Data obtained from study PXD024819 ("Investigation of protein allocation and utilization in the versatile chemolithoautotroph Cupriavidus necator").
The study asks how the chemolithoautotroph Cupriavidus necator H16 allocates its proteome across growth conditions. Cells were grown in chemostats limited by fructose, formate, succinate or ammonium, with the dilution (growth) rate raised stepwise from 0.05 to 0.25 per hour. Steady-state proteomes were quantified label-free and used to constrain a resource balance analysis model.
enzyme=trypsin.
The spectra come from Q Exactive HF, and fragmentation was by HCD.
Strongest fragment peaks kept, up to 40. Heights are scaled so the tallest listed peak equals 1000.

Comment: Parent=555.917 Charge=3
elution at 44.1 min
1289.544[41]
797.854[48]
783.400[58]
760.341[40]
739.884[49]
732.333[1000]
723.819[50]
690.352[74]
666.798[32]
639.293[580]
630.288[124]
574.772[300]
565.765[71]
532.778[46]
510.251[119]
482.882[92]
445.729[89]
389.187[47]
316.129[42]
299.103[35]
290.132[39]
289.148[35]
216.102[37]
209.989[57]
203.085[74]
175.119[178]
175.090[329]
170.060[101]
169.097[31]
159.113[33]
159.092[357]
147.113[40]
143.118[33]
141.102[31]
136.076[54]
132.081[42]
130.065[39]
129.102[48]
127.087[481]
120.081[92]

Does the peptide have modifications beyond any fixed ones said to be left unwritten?
No modifications to list.

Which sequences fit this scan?
AMWEEELAEMRDR - confident

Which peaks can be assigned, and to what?
y1 = 175.12; y4^2+ = 289.15; y6^2+ = 389.19; y7^2+ = 445.73; y8^2+ = 510.25; y9^2+ = 574.77; y10^2+ = 639.29; y11^2+ = 732.33; y12^2+ = 797.85; b2 = 203.09; y6-NH3 = 760.34; y9-H2O^2+ = 565.77; y10-H2O^2+ = 630.29; y11-NH3^2+ = 723.82; a2 = 175.09; internal-WE = 316.13; imm. W = 159.09